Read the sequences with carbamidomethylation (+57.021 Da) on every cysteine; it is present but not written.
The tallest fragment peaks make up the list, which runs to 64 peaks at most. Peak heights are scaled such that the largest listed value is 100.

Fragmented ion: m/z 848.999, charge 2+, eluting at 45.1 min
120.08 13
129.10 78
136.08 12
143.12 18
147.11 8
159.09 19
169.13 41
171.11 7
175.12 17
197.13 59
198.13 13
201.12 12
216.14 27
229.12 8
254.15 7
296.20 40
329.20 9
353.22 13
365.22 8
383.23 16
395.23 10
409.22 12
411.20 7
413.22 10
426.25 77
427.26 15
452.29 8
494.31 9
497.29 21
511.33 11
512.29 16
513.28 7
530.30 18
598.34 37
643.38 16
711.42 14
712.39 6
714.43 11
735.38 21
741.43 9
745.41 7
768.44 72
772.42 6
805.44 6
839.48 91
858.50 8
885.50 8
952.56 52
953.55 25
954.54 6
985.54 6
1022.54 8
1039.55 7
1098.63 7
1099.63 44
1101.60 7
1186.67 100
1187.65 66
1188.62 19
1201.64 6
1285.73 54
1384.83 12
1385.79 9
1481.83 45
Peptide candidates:
- SKPVVSFIAGLTAPPGR	95%
Mods: none; Calculated mass: 1695.9672 Da; Explained intensity: 66%; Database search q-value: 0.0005; Source protein: Succinate--CoA ligase [ADP/GDP-forming] subunit alpha, mitochondrial (SUCLG1, P53597); Residues: 279-295; Cleavage: one end was not made by the enzyme; Stretches of unproven order: S1-K2, P3-V4, S6-F7, P15-G16
Fragment annotation:
mz,ion
120.08,immonium F
143.12,int GL-CO
169.13,int PV-CO
171.11,int GL
175.12,y1
197.13,int PV
198.13,b2-H2O
216.14,b2
296.20,int PVV
329.20,y3
383.23,int PVVS
395.23,b4-NH3
409.22,y4-NH3
426.25,y4
497.29,y5
511.33,b5
530.30,int PVVSF
598.34,y6
643.38,int PVVSFI
711.42,y7
741.43,y15^2
768.44,y8
839.48,y9
858.50,b8
952.56,y10
1099.63,b11
1186.67,y12
1285.73,y13
1481.83,y15

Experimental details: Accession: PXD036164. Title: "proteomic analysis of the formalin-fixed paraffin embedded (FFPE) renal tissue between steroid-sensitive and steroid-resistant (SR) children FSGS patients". Species sampled: Homo sapiens. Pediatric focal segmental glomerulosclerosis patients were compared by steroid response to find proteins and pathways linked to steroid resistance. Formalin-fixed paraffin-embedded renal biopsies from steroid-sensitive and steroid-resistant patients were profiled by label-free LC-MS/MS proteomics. Sample conditions: material: kidney biopsy, formalin-fixed paraffin-embedded; clinical group: focal segmental glomerulosclerosis (children). Protease for the digest: trypsin. Instrument: Q Exactive HF; fragmentation: HCD.